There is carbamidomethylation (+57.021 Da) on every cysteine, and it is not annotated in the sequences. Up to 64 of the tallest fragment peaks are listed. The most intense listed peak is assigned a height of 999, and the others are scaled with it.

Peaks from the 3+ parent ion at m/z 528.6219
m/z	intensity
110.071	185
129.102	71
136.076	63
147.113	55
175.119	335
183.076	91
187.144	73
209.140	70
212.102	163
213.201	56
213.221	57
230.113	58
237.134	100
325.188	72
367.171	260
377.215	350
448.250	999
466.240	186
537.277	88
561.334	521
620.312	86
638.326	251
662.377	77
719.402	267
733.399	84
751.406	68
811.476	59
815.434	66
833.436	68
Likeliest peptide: TQHVATLNGTLATTR [99%]
Theoretical neutral mass: 1582.8427 Da
Precursor error: +0.7 ppm
Intensity explained: 88%
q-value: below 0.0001
Stretches of unproven order: T1-Q2
Fragment matches: y(4)+ (448.25); y(5)+ (561.33); y(3)+ (377.22); y(1)+ (175.12); y(7)+ (719.40); b(3)+ (367.17); b(6)+ (638.33); b(4)+ (466.24); H immonium (110.07); b(2)-H2O+ (212.10); HV internal (237.13); b(5)+ (537.28); b(6)-H2O+ (620.31); b(7)-H2O+ (733.40); y(6)+ (662.38); HV-CO internal (209.14); b(7)+ (751.41); y(8)+ (833.44); y(8)-H2O+ (815.43); b(2)+ (230.11)

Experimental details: Sample species: Microbacterium sp. Conditions of this sample: strain: Viu2A. For digestion, trypsin was used. Source instrument: Q Exactive HF.